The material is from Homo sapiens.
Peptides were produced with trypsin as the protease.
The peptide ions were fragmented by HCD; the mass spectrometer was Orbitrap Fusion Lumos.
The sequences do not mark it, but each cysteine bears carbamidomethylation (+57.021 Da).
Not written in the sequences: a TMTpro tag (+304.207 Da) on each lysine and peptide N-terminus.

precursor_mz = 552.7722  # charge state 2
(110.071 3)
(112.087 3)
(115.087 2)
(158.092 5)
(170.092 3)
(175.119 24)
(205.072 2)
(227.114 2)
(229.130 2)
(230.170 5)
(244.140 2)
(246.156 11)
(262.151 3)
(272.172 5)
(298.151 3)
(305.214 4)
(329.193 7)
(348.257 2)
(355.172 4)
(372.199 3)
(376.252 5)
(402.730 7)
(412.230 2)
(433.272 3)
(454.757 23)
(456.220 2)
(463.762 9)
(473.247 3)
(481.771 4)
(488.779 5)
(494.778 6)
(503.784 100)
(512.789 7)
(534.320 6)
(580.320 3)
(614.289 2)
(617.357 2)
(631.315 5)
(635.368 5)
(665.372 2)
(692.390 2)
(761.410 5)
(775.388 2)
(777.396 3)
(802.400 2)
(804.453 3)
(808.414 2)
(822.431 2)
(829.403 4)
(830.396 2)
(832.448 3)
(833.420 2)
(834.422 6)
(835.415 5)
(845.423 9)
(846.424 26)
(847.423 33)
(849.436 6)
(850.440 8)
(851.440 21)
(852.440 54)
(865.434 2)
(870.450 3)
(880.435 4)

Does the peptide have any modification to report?
Yes (phosphorylation on S6).

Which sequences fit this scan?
{"AGTTGS(ph)AR": 0.95}

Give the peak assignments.
112.087 immonium R-17, 158.092 y1-17, 175.119 y1, 229.130 y2-17, 246.156 y2, 305.214 whole tag, 348.257 a1, 372.199 y4-98, 376.252 b1, 433.272 b2, 473.247 y5-98, 503.784 p-98^2, 534.320 b3, 617.357 b4-18, 631.315 y7-98, 635.368 b4, 692.390 b5, 761.410 b6-98, 832.448 b7-98

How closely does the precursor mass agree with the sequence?
Calculation gives m/z 552.7721, hence an error of +0.1 ppm.

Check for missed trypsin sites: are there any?
There are none.

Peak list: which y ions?
y1 and y2.

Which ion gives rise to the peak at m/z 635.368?
It is b4 at m/z 635.368: the first 4 residues (AGTT), charge 1+.